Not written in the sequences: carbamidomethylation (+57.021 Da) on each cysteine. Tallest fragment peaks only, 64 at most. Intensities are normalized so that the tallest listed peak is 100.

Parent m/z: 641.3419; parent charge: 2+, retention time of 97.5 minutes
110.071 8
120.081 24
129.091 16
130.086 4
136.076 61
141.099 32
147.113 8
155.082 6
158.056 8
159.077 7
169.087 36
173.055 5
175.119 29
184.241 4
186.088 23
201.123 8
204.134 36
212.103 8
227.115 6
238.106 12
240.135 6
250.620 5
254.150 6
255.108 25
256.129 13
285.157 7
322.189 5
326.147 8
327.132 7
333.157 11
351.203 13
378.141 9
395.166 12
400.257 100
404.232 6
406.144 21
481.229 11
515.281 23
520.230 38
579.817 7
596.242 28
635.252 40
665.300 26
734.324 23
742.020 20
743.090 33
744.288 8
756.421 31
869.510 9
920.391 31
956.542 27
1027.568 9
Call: (+43.01)-NPASLIQDPVGK
Confidence: strong
Chemical formula: C55H92N16O19
Theoretical neutral mass: 1280.6725 Da
Bonds covered: 9 of 11
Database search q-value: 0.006
Interpreted peaks: 130.086: y1-NH3, 147.113: y1, 158.056: b1, 204.134: y2, 227.115: a2, 254.150: internal PVG, 255.108: b2, 256.129: internal PAS, 326.147: b3, 395.166: b4-H2O, 400.257: y4, 515.281: y5, 756.421: y7, 869.510: y8, 956.542: y9, 1027.568: y10

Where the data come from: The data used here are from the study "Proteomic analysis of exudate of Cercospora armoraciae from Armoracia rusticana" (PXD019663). The sample under study is from Cercospora armoraciae. Conditions of this sample: material: hyphal exudate droplets; medium: potato dextrose agar; time: 20 days growth. The protein sample was treated with trypsin for digestion. The instrument in this experiment was Orbitrap Fusion Lumos.